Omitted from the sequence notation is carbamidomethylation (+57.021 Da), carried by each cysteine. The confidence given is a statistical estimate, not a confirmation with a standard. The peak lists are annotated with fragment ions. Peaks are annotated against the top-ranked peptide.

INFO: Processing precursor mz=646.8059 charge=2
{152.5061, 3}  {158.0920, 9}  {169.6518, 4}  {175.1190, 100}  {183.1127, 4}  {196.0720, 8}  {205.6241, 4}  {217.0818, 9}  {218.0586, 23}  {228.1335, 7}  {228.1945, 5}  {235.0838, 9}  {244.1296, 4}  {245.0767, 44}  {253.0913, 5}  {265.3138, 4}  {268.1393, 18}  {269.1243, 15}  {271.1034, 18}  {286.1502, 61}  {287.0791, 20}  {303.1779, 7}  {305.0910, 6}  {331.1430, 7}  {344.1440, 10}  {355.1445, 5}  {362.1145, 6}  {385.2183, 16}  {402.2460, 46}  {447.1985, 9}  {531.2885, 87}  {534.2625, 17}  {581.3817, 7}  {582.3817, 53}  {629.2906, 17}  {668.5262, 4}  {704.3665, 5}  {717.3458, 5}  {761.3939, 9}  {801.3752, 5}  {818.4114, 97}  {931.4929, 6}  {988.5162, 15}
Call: unknown

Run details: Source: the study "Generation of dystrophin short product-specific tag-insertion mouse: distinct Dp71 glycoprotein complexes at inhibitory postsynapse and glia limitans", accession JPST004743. organism=Mus musculus. Anti-HA immunoprecipitation of Dp71 complexes from adult mouse brain tissue; LC-MS/MS on a Q Exactive. The peptides result from digestion with trypsin. Run on Q Exactive, fragmented with HCD.